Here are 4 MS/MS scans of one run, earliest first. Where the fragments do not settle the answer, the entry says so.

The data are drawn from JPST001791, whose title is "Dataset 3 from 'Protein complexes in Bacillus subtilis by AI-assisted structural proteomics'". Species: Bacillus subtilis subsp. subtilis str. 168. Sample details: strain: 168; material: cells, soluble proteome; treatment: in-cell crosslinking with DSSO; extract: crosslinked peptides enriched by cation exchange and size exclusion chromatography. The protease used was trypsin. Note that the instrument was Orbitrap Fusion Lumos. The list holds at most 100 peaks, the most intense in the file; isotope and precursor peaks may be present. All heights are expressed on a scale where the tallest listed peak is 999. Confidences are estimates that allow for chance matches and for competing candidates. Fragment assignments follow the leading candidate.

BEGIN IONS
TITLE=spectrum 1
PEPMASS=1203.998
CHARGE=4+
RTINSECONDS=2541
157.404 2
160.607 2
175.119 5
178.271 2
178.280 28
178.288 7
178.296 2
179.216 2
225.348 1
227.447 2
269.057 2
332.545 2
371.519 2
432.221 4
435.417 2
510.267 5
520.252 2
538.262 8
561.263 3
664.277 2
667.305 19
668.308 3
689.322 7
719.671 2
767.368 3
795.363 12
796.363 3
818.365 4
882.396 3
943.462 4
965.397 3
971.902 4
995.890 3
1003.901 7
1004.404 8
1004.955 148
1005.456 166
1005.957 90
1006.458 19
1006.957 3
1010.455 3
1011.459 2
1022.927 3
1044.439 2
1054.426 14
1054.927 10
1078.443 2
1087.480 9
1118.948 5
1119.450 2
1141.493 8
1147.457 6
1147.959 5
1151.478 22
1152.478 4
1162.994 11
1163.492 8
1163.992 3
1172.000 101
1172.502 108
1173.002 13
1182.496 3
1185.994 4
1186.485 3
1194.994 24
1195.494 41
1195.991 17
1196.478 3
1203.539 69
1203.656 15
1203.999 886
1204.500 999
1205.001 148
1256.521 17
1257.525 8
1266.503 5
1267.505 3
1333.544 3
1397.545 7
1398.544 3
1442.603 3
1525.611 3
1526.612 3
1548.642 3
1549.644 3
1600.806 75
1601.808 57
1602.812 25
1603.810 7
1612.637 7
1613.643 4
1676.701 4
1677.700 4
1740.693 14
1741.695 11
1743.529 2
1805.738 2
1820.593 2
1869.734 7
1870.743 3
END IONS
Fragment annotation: -
Potential peptides: unknown

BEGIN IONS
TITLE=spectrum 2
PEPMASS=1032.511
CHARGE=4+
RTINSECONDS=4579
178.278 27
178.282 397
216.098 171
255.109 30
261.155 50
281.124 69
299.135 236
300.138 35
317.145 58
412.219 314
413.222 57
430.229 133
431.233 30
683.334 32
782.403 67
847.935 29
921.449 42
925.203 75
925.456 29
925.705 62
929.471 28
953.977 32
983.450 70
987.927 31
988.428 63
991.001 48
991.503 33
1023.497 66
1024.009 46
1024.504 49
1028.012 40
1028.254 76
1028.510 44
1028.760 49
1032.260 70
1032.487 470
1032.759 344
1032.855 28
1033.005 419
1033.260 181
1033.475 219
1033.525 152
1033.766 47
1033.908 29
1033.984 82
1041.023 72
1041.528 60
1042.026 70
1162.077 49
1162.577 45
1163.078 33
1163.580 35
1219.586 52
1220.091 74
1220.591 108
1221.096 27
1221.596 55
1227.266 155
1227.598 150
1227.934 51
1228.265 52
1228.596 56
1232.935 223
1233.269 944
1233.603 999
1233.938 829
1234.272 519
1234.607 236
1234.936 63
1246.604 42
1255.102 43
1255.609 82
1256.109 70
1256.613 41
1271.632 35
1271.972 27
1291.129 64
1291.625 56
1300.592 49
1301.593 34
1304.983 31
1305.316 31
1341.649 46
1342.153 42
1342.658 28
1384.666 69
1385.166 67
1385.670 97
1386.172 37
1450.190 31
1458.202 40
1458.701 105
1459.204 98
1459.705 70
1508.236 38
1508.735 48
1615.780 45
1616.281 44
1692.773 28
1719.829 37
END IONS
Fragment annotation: -
Potential peptides: unknown

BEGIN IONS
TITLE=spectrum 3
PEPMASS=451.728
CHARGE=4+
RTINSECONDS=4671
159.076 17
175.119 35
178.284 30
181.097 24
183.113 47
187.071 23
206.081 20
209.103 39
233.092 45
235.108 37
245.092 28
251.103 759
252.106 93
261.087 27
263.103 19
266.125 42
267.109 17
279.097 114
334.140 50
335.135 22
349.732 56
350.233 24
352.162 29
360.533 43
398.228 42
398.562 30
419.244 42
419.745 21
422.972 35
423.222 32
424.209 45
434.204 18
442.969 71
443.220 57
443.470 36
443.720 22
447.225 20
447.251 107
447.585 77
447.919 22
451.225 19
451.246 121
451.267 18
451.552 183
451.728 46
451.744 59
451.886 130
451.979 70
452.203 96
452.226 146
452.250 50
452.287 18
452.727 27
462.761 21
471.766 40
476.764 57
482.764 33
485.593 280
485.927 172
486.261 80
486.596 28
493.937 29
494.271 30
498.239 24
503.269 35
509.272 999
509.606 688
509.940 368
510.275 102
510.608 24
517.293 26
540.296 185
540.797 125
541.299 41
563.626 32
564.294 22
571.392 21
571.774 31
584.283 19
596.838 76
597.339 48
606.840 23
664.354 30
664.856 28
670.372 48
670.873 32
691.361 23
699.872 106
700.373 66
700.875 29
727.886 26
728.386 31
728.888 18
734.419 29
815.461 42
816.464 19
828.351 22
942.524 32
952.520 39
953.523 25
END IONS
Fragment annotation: -
Potential peptides: none found

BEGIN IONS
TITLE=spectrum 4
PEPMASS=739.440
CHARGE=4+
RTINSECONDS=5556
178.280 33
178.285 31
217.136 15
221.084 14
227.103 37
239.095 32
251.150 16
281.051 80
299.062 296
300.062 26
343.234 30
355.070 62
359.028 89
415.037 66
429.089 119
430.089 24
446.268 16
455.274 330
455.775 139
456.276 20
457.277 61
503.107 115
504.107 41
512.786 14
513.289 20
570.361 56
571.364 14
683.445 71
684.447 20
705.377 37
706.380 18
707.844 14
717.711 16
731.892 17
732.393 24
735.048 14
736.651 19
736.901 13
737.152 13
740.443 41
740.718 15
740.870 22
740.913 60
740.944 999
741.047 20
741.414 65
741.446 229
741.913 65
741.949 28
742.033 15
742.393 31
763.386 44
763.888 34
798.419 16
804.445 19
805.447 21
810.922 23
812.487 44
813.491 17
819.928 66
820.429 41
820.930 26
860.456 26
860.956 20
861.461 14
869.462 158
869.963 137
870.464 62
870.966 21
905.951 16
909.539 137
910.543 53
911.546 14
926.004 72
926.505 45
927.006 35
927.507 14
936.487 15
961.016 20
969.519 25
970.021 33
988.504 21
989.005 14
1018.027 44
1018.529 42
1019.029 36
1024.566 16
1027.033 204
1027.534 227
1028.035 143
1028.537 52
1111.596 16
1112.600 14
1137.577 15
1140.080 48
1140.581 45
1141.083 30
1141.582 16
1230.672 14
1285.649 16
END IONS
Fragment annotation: -
Potential peptides: no confident match